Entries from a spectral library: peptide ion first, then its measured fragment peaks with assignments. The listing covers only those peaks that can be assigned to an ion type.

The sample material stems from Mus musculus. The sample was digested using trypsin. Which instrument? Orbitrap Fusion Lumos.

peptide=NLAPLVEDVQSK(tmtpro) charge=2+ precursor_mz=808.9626
-----
538.3503|100 [y2]
1009.5441|100 [y6]
666.4084|89 [y3]
1318.7489|87 [y9]
228.1333|84 [b2]
211.1432|75 [int(PL)]
880.5012|59 [y5]
451.3183|58 [y1]
299.1703|57 [b3]
765.4756|56 [y4]
1108.6108|46 [y7]
200.1386|45 [a2]
554.2797|43 [int(PLVED)]
183.1484|39 [int(PL-CO)]
310.2113|32 [int(PLV)]
649.3829|24 [y3-NH3]
439.2538|21 [int(PLVE)]
211.1067|19 [b2-NH3]
991.5370|14 [y6-H2O]
305.2131|14 [cleaved tag]
653.3480|13 [int(PLVEDV)]
648.3964|11 [y3-H2O]
344.1442|11 [int(VED)]
281.1598|10 [b3-H2O]
1221.6949|9 [y8]
169.0965|9 [int(AP)]
381.2494|5 [int(APLV)]
1389.7889|4 [y10]
141.1018|4 [int(AP-CO)]
1300.7288|4 [y9-H2O]
608.3741|4 [b6]
591.3491|4 [b6-NH3]
-----
P(correct): 99%

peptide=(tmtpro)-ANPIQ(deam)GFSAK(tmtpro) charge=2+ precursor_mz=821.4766
-----
490.2928|100 [b2]
1152.6526|68 [y8]
376.2500|64 [b1]
813.4728|62 [y5]
451.3179|54 [y1]
609.3864|34 [y3]
829.4678|34 [b5]
305.2129|33 [cleaved tag]
522.3549|32 [y2]
942.5176|32 [y6]
700.4279|27 [b4]
1266.6935|22 [y9]
348.2550|21 [a1]
1033.5566|19 [b7]
587.3446|19 [b3]
672.4337|18 [a4]
1120.5908|17 [b8]
886.4894|13 [b6]
1005.5628|11 [a7]
756.4554|11 [y4]
462.2976|10 [a2]
1191.6248|10 [b9]
924.4997|8 [y6-H2O]
1055.6008|8 [y7]
801.4763|6 [a5]
340.1859|5 [int(PIQ(deam))]
795.4627|5 [y5-H2O]
-----
P(correct): 99%

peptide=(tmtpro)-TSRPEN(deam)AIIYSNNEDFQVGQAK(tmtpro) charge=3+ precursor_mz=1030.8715
-----
707.4351|100 [y4]
990.5154|80 [b6]
1287.7208|60 [b9]
451.3185|59 [y1]
1174.6367|59 [b8]
522.3560|58 [y2]
2009.9681|57 [b15]
806.5037|43 [y5]
1259.7247|34 [a9]
1450.7830|29 [b10]
1061.5529|26 [b7]
1422.7871|20 [a10]
1992.9474|19 [b15-NH3]
1651.8610|19 [b12]
1537.8181|16 [b11]
1765.9000|16 [b13]
1146.6405|14 [a8]
406.2610|14 [b1]
1894.9423|13 [b14]
2157.0369|13 [b16]
305.2132|13 [cleaved tag]
1081.6304|12 [y7]
649.3945|12 [b3]
934.5612|12 [y6]
2285.0984|11 [b17]
120.0801|9 [Imm-F]
1157.6121|9 [b8-NH3]
276.1332|8 [int(FQ)]
690.4089|8 [y4-NH3]
996.4821|8 [b15-H2O++]
875.4877|8 [b5]
1866.9524|8 [a14]
917.5374|8 [y6-NH3]
136.0750|7 [Imm-Y]
359.1184|7 [int(NED)]
2140.0171|7 [b16-NH3]
475.2816|7 [b2-H2O]
1044.5231|7 [b7-NH3]
973.4901|6 [b6-NH3]
391.1604|6 [int(DFQ)]
244.0919|6 [int(NE)]
632.3667|6 [b3-NH3]
1737.9062|6 [a13]
1270.6915|5 [b9-NH3]
1509.8184|5 [a11]
1196.6552|5 [y8]
1519.8064|5 [b11-H2O]
2268.0710|5 [b17-NH3]
-----
P(correct): 99%

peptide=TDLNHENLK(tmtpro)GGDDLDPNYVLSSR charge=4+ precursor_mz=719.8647
-----
462.2663|100 [y4]
935.4927|81 [y8]
561.3349|70 [y5]
724.3975|62 [y6]
838.4396|41 [y7]
212.1025|40 [int(PN)]
349.1825|34 [y3]
1941.9423|34 [b15]
136.0751|31 [Imm-Y]
1369.7368|27 [b9]
1713.8326|21 [b13]
918.4681|19 [y8-NH3]
175.1178|17 [y1]
375.1659|17 [int(PNY)]
1924.9274|17 [b15-NH3]
305.2140|16 [cleaved tag]
110.0709|16 [Imm-H]
710.3094|14 [b6]
824.3514|13 [b7]
581.2675|11 [b5]
553.2721|10 [a5]
332.1565|10 [y3-NH3]
217.0814|10 [b2]
1696.8168|10 [b13-NH3]
1598.8068|9 [b12]
184.1076|9 [int(PN-CO)]
245.1241|7 [y2-NH3]
262.1505|7 [y2]
962.4717|7 [b15-H2O++]
821.4147|7 [y7-NH3]
201.1230|6 [int(LS)]
345.1036|6 [int(GGDD)]
1426.7606|6 [b10]
2153.0391|6 [b17]
1352.7129|6 [b9-NH3]
252.1086|6 [int(NH)]
189.0865|6 [a2]
158.0920|5 [y1-NH3]
381.1508|5 [int(NHE)]
1050.5193|5 [y9]
-----
P(correct): 99%